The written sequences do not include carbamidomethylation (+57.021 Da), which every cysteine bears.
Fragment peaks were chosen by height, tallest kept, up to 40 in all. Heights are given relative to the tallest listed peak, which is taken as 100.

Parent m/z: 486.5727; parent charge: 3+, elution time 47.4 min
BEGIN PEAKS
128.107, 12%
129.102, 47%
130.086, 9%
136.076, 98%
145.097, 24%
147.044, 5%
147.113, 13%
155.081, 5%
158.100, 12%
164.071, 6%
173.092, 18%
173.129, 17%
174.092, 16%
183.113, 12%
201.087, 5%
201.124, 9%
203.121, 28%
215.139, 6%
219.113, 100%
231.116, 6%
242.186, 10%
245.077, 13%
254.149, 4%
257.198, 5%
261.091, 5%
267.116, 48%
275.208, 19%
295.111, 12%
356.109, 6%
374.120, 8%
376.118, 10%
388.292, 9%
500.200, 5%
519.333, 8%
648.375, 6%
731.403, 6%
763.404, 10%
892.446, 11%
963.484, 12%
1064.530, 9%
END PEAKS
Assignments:
ion	m/z
y1 +K	147.113
y2 +K	275.208
y3 +L	388.292
y4 +M	519.333
y5 +E	648.375
y6 +D	763.404
y7 +E	892.446
y8 +A	963.484
y9 +T	1064.530
b2 +YM	295.111
y1-H2O	129.102
y1-NH3	130.086
y2-H2O	257.198
a2	267.116
int EDE-H2O	356.109
int EDE	374.120
int DEM	376.118
Y immonium	136.076
Top candidate: YMVTAEDEMLKK
Chance of being right: 0.99
Close rivals: nothing close
Elemental formula: C63H104N14O21S2 | Theoretical neutral mass: 1456.6942 Da | Explained intensity: 51% | Backbone bonds with an ion: 10 of 11 | From protein: Cytoplasmic filament protein A (cfpA, Q73PF7) | Observed mass: 1456.696 Da

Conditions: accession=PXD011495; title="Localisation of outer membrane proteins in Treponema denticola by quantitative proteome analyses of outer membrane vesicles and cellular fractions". The sample analysed here came from Treponema denticola ATCC 35405. SDS-PAGE for 6 min, in-gel trypsin digestion, Orbitrap (Q Exactive) LC-MS/MS, label-free quantification with MaxQuant. Sample conditions: strain: ATCC 35405. The proteins had been digested by trypsin. How were the spectra acquired? On Q Exactive, using HCD.